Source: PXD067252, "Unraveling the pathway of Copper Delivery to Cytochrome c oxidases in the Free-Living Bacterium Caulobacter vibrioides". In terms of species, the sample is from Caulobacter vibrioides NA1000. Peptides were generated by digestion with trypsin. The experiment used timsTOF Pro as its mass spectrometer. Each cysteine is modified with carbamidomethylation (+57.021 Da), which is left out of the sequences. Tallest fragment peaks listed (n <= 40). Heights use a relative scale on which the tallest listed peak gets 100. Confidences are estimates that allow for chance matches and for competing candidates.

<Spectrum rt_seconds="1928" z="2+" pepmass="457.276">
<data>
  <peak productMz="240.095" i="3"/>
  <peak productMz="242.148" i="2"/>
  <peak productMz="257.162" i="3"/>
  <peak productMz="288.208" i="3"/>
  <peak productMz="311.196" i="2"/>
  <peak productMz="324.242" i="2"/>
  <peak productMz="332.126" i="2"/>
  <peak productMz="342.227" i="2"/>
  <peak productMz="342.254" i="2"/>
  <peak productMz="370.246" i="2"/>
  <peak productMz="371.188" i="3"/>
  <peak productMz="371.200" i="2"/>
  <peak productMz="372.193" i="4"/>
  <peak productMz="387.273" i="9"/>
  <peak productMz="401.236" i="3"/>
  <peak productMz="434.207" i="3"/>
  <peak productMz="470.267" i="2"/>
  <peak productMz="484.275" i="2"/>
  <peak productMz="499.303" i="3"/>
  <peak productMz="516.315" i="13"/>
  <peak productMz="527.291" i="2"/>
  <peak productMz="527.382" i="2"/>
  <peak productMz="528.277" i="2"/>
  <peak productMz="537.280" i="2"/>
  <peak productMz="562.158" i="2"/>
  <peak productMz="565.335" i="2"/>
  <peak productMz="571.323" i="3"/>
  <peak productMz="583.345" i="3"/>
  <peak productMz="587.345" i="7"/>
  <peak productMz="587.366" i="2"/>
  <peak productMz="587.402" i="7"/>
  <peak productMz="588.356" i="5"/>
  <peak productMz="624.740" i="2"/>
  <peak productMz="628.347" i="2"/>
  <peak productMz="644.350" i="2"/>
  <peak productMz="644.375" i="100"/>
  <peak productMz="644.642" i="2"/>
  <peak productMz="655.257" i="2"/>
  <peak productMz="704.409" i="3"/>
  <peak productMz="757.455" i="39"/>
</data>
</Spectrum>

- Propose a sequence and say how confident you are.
  GVIGAELVR
ID confidence: 0.99

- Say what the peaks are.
  internal IGA 242.148, y2-17 257.162, y3-17 370.246, y3 387.273, y4 516.315, b6 527.291, y5 587.345, y6 644.375, y7 757.455

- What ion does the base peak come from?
  m/z 644.375, ion y6, the last 6 residues (GAELVR), charge 1+.

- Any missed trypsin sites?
  Zero.